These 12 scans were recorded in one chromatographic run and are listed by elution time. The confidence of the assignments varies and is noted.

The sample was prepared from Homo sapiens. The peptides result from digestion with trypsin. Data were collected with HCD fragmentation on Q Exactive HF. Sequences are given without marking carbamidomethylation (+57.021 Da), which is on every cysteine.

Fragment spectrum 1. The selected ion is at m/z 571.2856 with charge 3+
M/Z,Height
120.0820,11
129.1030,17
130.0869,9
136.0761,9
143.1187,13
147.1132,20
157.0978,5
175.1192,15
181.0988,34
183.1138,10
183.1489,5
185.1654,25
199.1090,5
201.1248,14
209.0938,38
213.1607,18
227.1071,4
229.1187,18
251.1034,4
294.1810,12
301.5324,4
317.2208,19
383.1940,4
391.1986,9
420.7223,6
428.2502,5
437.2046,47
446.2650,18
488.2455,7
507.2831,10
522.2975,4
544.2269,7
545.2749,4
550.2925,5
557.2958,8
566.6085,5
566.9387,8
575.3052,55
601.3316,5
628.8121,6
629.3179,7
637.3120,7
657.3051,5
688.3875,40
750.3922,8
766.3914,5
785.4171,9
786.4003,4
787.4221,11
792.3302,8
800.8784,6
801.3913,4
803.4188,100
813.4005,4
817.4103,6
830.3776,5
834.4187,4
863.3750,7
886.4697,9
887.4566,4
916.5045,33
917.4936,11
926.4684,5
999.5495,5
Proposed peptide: IHM[Oxidation]PAALVANLCDDR
Assignment confidence: highly likely
Modifications: oxidation on M3; Chemical formula: C71H118N22O23S2; Calculated monoisotopic mass: 1710.8182 Da; Bond coverage: 5 of 14; Species: Homo sapiens
Annotation:
y1	175.1192
y6	792.3302
y7	863.3750
b6	637.3120
b7	750.3922
Probably mixed in: EPIDIEEGIK [z=2] - y1 147.1132, y3 317.2208, y5 575.3052, y6 688.3875, y7 803.4188, y8 916.5045

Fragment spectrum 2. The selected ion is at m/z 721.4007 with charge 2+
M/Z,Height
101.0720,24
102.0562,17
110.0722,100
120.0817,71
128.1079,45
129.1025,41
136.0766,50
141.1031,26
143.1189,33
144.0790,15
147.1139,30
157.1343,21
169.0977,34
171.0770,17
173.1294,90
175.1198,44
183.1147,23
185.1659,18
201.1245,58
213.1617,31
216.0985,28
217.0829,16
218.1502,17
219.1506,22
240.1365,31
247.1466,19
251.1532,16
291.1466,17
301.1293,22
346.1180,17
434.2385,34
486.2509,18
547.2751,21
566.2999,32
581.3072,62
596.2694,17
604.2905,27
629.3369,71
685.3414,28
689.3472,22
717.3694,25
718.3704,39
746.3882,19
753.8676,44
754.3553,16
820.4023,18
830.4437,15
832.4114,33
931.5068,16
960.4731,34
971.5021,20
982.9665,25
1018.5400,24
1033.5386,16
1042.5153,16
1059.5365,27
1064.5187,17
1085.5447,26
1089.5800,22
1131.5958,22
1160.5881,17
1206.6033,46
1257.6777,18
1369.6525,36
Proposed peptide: ALPAASTILHYER
Assignment confidence: almost certain
Modifications: none; Chemical formula: C65H104N18O19; Calculated monoisotopic mass: 1440.7725 Da; Bond coverage: 9 of 12; Species: Homo sapiens
Annotation:
y1	175.1198
y4	604.2905
y5	717.3694
y6	830.4437
y7	931.5068
y8	1018.5400
y9	1089.5800
y10	1160.5881
y11	1257.6777
y11^2	629.3369
a2	157.1343
internal PAA	240.1365
imm. E	102.0562
imm. H	110.0722
imm. Y	136.0766
Probably mixed in: VTSEELHYFVQNHFTSAR [z=3] - b2 201.1245, y4 434.2385, y5 581.3072, y6 718.3704, y7 832.4114, y8 960.4731, y9 1059.5365, y10 1206.6033

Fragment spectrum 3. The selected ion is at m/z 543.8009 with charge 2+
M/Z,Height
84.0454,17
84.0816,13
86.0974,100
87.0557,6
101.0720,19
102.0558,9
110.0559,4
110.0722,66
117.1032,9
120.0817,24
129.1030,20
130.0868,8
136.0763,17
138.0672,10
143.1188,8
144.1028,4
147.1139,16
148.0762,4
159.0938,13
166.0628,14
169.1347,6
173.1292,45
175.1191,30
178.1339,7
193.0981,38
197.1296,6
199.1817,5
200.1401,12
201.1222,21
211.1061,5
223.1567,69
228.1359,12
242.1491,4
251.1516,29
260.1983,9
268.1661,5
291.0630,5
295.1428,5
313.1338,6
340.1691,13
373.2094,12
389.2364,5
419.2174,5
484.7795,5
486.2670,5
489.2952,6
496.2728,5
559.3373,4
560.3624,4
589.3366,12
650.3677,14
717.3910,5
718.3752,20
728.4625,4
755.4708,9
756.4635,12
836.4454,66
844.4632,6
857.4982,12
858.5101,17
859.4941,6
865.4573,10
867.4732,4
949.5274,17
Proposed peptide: HIWFQLSR
Assignment confidence: almost certain
Modifications: none; Chemical formula: C52H75N15O11; Calculated monoisotopic mass: 1085.5770 Da; Bond coverage: 4 of 7; Species: Homo sapiens
Annotation:
y1	175.1191
y5	650.3677
y6	836.4454
y7	949.5274
b2	251.1516
y4-NH3	486.2670
b3-H2O	419.2174
a2	223.1567
internal LS-CO	173.1292
internal LS	201.1222
internal QL	242.1491
imm. Q-NH3	84.0454
imm. L/I	86.0974
imm. Q	101.0720
imm. H	110.0722
imm. F	120.0817
imm. W	159.0938

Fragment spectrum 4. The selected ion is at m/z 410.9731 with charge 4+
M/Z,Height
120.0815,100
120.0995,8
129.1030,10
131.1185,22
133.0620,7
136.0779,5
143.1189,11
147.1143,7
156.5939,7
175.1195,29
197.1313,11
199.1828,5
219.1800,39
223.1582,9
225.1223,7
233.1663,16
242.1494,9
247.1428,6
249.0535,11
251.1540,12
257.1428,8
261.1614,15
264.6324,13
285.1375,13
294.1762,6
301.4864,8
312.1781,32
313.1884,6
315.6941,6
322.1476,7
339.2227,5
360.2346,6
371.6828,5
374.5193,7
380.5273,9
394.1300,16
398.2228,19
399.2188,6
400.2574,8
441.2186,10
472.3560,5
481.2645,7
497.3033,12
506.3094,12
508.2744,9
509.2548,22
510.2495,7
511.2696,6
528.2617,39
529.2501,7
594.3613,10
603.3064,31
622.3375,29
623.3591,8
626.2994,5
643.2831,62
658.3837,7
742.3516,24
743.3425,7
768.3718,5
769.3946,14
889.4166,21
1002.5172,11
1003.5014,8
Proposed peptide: LQLFHLFVDSEHR
Assignment confidence: almost certain
Modifications: none; Chemical formula: C76H113N21O20; Calculated monoisotopic mass: 1639.8471 Da; Bond coverage: 10 of 12; Species: Homo sapiens
Annotation:
y1	175.1195
y2	312.1781
y2^2	156.5939
y3	441.2186
y4	528.2617
y4^2	264.6324
y5	643.2831
y5^2	322.1476
y6	742.3516
y6^2	371.6828
y7	889.4166
y8	1002.5172
y9^3	380.5273
b2	242.1494
y4-H2O	510.2495
b2-NH3	225.1223
b5-NH3	622.3375
internal HL-CO	223.1582
internal LF-CO	233.1663
internal HL	251.1540
internal FH-CO	257.1428
internal LF	261.1614
internal FH	285.1375
internal LFH	398.2228
imm. F	120.0815

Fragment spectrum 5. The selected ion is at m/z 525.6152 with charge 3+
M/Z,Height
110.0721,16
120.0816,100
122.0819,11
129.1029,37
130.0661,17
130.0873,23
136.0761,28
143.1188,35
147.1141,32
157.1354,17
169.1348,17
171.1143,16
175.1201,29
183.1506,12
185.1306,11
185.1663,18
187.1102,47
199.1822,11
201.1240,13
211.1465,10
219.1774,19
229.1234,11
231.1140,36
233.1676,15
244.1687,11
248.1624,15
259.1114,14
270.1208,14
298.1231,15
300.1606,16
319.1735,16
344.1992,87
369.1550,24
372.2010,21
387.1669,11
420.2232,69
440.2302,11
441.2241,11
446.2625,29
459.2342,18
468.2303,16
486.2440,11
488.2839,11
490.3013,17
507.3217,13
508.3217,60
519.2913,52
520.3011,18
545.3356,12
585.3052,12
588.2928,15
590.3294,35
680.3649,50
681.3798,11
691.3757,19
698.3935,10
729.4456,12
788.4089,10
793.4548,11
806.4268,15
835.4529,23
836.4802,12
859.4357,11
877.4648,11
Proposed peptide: EWAVVLADTAVTSGR
Assignment confidence: almost certain
Modifications: none; Chemical formula: C69H111N19O23; Calculated monoisotopic mass: 1573.8100 Da; Bond coverage: 10 of 14; Species: Homo sapiens
Annotation:
y1	175.1201
y3	319.1735
y4	420.2232
y5	519.2913
y6	590.3294
y7	691.3757
b3	387.1669
b4	486.2440
b5	585.3052
b6	698.3935
y9-H2O	859.4357
b2-H2O	298.1231
b3-H2O	369.1550
b4-H2O	468.2303

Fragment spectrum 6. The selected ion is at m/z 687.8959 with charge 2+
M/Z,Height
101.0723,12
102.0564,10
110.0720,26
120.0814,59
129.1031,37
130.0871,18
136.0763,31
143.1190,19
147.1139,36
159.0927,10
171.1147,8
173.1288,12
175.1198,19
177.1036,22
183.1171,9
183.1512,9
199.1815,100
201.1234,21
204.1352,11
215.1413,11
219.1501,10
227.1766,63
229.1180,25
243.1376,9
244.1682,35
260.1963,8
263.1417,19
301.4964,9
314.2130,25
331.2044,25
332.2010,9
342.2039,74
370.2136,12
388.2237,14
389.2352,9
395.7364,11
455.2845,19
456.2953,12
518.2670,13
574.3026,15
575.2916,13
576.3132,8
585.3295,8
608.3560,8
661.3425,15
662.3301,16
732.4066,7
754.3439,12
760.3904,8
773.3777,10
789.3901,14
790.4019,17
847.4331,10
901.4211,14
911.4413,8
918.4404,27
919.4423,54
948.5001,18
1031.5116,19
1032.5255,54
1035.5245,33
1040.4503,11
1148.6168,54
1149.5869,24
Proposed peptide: LILSTDTLEELK
Assignment confidence: almost certain
Modifications: none; Chemical formula: C61H107N13O22; Calculated monoisotopic mass: 1373.7654 Da; Bond coverage: 8 of 11; Species: Homo sapiens
Annotation:
y1	147.1139
y2	260.1963
y3	389.2352
y6	732.4066
y7	847.4331
y8	948.5001
y9	1035.5245
y9^2	518.2670
y10	1148.6168
b2	227.1766
y1-H2O	129.1031
y1-NH3	130.0871
a2	199.1815
imm. E	102.0564

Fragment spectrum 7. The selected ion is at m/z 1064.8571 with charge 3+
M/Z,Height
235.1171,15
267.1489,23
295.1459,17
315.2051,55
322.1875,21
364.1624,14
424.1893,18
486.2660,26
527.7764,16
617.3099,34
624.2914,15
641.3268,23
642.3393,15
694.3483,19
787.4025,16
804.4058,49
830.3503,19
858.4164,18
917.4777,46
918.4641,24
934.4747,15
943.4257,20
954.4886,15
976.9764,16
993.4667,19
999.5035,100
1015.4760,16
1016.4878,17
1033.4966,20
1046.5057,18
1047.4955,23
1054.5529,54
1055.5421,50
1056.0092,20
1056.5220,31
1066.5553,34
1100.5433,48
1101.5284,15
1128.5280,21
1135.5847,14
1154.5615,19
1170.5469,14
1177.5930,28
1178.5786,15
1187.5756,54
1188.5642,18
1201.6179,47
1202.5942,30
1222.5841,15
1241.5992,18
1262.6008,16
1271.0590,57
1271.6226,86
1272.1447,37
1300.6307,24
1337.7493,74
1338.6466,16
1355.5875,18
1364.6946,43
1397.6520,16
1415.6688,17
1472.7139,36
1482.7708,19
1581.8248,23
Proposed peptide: FCGSSLPHELLSSDNALYFHLYSEHLR
Assignment confidence: highly likely
Modifications: only the fixed ones; Chemical formula: C144H210N38O43S; Calculated monoisotopic mass: 3191.5135 Da; Bond coverage: 10 of 26; Species: Homo sapiens
Annotation:
y5	641.3268
y6	804.4058
y7	917.4777
y8	1054.5529
y8^2	527.7764
y9	1201.6179
y10	1364.6946
y20^2	1222.5841
b10	1128.5280
b11	1241.5992
b13	1415.6688
y21-NH3^2	1262.6008
b13-H2O	1397.6520
internal PHE	364.1624

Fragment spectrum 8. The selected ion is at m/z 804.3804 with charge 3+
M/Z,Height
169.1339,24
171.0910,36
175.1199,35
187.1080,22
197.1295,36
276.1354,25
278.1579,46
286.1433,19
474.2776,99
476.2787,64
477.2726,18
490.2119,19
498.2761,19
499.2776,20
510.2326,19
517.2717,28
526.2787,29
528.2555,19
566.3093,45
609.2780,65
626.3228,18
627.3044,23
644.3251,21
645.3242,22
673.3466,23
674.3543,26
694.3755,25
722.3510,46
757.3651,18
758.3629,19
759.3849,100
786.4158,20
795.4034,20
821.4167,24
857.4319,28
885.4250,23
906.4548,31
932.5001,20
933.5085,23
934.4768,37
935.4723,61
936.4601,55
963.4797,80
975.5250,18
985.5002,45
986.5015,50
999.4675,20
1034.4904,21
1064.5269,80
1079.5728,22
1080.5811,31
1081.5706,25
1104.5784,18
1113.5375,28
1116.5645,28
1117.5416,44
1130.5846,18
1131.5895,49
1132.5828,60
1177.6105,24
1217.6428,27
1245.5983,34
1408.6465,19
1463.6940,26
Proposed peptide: QTDSLVMVNFYNNYISCTNK
Assignment confidence: highly likely
Modifications: only the fixed ones; Chemical formula: C104H159N27O35S2; Calculated monoisotopic mass: 2410.0933 Da; Bond coverage: 5 of 19; Species: Homo sapiens
Annotation:
y5	609.2780
y6	722.3510
y7	885.4250
y8	999.4675
b6	644.3251
b6-H2O	626.3228
b6-NH3	627.3044
b7-H2O	757.3651
b8-NH3	857.4319
b10-H2O	1117.5416

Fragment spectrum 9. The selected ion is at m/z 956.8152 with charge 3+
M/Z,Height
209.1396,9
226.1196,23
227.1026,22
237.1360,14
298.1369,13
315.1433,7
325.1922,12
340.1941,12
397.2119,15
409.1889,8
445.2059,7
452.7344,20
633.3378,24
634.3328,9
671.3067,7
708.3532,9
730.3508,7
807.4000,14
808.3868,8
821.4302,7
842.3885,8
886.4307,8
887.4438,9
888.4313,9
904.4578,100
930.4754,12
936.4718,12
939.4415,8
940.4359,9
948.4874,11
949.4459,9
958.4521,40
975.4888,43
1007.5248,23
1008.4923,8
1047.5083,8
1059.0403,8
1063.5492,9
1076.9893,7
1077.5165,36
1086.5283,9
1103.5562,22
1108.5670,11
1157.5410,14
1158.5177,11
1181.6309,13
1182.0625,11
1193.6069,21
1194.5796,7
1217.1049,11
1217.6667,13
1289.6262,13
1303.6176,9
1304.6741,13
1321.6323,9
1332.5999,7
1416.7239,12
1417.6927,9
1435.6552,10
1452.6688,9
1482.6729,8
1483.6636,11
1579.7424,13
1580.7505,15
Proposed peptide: HVPEAVPEAFPELYWQAPPSYLGDR
Assignment confidence: highly likely
Modifications: none; Chemical formula: C135H190N32O38; Calculated monoisotopic mass: 2867.3919 Da; Bond coverage: 11 of 24; Species: Homo sapiens
Annotation:
y7	807.4000
y8	904.4578
y8^2	452.7344
y9	975.4888
y10	1103.5562
y11	1289.6262
y12	1452.6688
b2	237.1360
b6	633.3378
b9	930.4754
b10	1077.5165
b12	1303.6176
b13	1416.7239
y8-H2O	886.4307
y9-NH3	958.4521
y10-NH3	1086.5283
y12-NH3	1435.6552
y15-H2O^2	887.4438
y21-H2O^2	1194.5796
a2	209.1396
internal PE	227.1026
internal VPEA	397.2119
internal PEAFPE	671.3067

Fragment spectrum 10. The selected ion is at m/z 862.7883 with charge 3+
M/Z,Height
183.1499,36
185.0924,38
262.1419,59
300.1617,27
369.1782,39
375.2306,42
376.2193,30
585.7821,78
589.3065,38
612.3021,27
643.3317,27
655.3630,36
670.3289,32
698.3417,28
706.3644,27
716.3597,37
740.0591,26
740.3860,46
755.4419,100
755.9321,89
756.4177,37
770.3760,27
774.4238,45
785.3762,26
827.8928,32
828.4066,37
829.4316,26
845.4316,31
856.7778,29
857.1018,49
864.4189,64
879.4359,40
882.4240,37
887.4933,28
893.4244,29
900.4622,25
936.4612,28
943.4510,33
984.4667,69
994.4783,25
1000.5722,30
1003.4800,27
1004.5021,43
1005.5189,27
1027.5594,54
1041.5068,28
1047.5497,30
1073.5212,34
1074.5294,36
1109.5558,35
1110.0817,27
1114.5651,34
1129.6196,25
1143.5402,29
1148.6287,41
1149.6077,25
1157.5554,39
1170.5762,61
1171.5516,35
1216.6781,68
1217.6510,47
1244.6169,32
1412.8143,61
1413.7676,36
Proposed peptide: [Gln->pyro-Glu]-QGVTPLHLASQEGHTDMVTLLLDK
Assignment confidence: highly likely
Modifications: cyclisation to pyroglutamate on the N-terminus; Chemical formula: C113H184N30O37S; Calculated monoisotopic mass: 2585.3159 Da; Bond coverage: 11 of 23; Species: Homo sapiens
Annotation:
y2	262.1419
y3	375.2306
y10	1148.6287
y16^2	879.4359
y18^2	1004.5021
b4	369.1782
b7	716.3597
b12	1244.6169
b15^2	770.3760
b16^2	827.8928
b17^2	893.4244
b19-H2O^2	984.4667
b20-NH3^2	1041.5068
parent-H2O^3	856.7778
parent-NH3^3	857.1018

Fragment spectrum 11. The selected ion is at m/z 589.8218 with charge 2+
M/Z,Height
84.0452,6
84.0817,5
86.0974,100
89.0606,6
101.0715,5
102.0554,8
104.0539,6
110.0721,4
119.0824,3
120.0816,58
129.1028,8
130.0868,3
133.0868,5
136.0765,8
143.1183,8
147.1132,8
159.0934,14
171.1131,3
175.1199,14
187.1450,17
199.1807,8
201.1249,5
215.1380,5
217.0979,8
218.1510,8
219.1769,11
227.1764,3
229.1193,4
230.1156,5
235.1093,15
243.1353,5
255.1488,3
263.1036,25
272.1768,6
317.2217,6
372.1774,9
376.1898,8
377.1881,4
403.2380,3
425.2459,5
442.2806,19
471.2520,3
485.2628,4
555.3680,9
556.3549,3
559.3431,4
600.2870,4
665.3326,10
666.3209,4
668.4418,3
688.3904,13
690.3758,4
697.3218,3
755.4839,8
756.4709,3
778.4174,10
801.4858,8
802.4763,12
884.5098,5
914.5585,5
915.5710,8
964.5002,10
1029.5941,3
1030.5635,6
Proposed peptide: TLWLFDIDR
Assignment confidence: almost certain
Modifications: none; Chemical formula: C56H83N13O15; Calculated monoisotopic mass: 1177.6132 Da; Bond coverage: 5 of 8; Species: Homo sapiens
Annotation:
y1	175.1199
y3	403.2380
y5	665.3326
y6	778.4174
y7	964.5002
b2	215.1380
a2	187.1450
internal DI-CO	201.1249
internal DI	229.1193
internal FD-CO	235.1093
internal FD	263.1036
internal LFD	376.1898
imm. L/I	86.0974
imm. F	120.0816
imm. W	159.0934

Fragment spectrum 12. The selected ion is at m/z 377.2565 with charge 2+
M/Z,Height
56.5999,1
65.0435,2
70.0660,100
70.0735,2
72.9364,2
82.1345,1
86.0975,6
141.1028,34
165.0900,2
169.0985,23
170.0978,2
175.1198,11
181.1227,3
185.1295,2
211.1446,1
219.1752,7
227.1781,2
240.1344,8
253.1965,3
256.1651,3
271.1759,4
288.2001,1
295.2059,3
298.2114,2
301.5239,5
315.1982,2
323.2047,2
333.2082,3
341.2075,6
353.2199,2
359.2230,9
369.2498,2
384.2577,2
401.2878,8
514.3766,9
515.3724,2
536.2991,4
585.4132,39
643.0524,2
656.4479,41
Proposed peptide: LPAALLR
Assignment confidence: about even
Close rivals: ALAPLLR, less likely
Annotation for the leading candidate:
y1	175.1198
y2	288.2001
y3	401.2878
b2	211.1446
b4	353.2199
y2-NH3	271.1759
y3-NH3	384.2577
internal PAA	240.1344
internal AAL	256.1651
internal ALL	298.2114
internal AALL	369.2498
imm. P	70.0660
imm. L/I	86.0975